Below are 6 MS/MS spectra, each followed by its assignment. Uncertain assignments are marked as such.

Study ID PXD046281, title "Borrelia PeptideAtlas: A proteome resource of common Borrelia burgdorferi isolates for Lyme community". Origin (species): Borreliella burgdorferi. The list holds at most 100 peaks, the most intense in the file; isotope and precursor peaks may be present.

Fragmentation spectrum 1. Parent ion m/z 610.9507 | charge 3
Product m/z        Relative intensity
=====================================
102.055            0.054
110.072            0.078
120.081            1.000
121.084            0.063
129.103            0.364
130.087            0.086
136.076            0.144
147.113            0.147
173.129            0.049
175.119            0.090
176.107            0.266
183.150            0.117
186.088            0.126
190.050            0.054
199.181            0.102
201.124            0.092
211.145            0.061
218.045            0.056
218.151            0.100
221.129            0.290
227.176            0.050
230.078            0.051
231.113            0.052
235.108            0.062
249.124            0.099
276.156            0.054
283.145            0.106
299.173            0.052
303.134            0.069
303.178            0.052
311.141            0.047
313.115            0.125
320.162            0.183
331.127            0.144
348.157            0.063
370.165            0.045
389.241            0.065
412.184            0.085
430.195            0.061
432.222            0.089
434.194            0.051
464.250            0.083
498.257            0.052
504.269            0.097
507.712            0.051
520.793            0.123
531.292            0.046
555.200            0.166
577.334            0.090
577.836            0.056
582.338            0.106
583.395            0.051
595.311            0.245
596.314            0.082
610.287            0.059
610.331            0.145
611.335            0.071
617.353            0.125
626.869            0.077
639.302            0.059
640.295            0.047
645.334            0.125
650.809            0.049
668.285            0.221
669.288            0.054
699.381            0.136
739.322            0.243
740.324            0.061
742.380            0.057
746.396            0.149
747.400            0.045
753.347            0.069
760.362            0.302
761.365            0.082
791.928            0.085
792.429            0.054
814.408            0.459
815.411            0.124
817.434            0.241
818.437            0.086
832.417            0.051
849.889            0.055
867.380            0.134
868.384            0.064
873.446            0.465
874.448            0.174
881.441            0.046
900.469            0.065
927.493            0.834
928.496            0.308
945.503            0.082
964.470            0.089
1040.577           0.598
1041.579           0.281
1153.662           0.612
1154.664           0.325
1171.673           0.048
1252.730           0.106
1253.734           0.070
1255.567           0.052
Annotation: -
Candidate: unidentified

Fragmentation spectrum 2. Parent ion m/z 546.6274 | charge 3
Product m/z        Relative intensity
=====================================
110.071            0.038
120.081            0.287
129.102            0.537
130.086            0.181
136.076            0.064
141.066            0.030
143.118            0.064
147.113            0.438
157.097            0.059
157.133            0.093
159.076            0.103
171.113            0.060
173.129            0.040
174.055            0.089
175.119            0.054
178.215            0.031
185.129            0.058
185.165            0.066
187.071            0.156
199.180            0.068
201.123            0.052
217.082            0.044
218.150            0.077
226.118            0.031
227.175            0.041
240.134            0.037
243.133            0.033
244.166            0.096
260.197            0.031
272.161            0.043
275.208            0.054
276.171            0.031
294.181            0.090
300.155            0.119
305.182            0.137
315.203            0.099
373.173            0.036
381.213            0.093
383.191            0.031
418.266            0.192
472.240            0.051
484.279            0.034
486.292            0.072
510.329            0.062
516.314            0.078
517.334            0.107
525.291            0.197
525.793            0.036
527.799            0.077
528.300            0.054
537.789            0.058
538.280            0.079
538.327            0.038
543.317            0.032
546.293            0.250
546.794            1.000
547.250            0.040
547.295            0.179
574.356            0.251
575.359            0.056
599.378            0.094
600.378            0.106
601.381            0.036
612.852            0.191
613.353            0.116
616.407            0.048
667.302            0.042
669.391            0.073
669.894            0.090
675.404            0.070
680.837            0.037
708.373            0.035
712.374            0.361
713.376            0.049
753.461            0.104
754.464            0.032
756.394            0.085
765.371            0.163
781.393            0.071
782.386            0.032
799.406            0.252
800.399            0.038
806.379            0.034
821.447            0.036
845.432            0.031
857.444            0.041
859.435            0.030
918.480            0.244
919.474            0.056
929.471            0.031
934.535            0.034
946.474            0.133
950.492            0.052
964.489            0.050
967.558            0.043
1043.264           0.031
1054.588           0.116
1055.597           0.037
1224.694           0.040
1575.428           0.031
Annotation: -
Candidate: unassigned

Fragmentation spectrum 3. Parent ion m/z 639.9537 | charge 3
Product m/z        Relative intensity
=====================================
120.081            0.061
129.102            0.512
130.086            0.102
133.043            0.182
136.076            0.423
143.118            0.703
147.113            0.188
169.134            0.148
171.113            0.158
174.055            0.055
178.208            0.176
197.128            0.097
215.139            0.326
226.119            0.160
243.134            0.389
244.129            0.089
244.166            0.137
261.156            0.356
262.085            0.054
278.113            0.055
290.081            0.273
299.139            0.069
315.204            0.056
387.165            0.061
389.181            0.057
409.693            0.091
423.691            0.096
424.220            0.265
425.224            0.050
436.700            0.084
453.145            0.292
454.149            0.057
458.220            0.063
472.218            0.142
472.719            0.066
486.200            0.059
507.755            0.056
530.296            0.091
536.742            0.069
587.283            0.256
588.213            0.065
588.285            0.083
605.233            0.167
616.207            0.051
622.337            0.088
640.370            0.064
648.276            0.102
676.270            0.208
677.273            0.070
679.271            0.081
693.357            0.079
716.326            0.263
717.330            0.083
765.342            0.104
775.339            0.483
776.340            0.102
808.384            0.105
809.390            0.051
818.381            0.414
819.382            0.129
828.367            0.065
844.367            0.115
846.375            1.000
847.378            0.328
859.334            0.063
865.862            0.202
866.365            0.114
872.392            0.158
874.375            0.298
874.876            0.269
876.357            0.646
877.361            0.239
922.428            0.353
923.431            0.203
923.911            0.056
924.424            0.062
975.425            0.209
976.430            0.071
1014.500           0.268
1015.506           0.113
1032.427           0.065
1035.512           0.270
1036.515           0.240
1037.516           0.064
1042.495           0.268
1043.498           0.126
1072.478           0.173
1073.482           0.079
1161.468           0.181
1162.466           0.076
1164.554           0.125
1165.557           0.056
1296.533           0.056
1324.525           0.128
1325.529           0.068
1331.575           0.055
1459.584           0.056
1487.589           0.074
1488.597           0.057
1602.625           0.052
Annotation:
  147.113 y1 +K
  261.156 y2 +N
  605.233 y4 +Y(ph)T
  676.270 y5 +A
  775.339 y6 +V
  975.425 y8 +SI
  1072.478 y9 +P
  536.742 y9^2
  587.283 y10^2 +T
  846.375 b8
  423.691 b8^2
  472.218 b9^2 +P
  129.102 y1-H2O
  130.086 y1-NH3
  244.129 y2-NH3
  588.213 y4-NH3
  872.392 y16-NH3^2
  828.367 b8-H2O
  136.076 Imm-Y
  472.719 b9^2 iso1
  677.273 y5 iso1
  776.340 y6 iso1
  847.378 b8 iso1
  976.430 y8 iso1
  1073.482 y9 iso1
Candidate: (ac)-N(deam)SEGGRTTPSIVAY(ph)TNK - almost certain

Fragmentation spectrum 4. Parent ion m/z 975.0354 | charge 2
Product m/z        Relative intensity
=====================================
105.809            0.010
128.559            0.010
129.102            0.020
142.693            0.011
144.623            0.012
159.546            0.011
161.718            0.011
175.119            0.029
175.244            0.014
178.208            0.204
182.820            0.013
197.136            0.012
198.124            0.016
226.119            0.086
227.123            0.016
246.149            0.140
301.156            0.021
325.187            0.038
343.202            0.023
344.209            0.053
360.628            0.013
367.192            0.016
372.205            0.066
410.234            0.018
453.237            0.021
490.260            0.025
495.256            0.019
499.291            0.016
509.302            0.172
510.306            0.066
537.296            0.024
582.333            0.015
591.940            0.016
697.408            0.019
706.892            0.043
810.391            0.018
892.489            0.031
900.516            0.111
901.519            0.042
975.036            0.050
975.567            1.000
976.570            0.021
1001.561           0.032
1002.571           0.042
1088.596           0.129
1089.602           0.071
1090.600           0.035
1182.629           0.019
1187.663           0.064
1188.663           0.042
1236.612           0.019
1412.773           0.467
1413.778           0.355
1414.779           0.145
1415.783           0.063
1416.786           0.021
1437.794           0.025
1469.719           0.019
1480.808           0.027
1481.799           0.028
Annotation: -
Candidate: none found

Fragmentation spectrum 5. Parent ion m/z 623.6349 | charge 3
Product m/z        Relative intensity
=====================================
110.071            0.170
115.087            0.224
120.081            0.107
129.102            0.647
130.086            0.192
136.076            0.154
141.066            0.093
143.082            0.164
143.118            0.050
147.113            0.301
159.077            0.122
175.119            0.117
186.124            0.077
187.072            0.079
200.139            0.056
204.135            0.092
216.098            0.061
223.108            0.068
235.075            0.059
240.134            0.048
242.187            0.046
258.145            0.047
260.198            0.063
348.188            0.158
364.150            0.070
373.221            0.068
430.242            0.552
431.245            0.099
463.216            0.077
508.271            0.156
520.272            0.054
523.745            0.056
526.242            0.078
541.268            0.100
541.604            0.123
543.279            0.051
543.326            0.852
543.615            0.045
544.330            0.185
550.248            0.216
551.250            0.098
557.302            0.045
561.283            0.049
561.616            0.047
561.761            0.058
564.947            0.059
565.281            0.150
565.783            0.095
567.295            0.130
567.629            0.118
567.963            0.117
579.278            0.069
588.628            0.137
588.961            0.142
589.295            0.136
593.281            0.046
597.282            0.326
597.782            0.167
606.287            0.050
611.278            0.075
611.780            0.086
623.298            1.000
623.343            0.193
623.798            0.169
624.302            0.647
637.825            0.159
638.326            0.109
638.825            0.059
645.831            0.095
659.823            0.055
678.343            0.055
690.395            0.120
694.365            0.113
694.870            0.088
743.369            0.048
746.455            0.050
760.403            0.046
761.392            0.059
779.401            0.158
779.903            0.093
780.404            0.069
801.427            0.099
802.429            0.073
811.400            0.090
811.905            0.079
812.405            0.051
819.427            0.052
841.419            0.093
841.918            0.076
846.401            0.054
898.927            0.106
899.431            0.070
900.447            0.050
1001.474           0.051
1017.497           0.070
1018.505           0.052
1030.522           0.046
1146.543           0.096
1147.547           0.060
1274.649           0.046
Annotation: -
Candidate: unknown

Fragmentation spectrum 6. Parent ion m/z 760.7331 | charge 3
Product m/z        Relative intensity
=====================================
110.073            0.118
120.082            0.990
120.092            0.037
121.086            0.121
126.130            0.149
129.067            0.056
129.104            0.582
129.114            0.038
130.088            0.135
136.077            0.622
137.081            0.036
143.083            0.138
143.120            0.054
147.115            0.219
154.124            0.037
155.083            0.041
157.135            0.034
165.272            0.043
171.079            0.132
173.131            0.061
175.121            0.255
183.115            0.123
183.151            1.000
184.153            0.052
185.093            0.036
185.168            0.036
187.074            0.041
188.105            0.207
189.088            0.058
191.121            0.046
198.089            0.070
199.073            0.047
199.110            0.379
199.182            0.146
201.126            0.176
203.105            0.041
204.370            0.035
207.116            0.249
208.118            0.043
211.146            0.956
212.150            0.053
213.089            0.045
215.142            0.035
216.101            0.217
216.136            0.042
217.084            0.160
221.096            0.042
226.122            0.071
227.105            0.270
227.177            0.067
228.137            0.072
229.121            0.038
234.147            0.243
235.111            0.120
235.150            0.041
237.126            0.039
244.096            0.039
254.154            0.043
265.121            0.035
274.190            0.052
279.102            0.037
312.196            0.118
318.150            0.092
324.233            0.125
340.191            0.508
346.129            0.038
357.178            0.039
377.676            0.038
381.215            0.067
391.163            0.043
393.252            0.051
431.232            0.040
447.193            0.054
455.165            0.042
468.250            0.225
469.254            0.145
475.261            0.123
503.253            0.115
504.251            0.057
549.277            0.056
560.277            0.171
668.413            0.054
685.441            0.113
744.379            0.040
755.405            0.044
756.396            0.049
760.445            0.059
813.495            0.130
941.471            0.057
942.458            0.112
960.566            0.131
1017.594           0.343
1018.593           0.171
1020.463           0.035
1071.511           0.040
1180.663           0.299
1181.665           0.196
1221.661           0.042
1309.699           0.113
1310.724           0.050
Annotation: -
Candidate: unassigned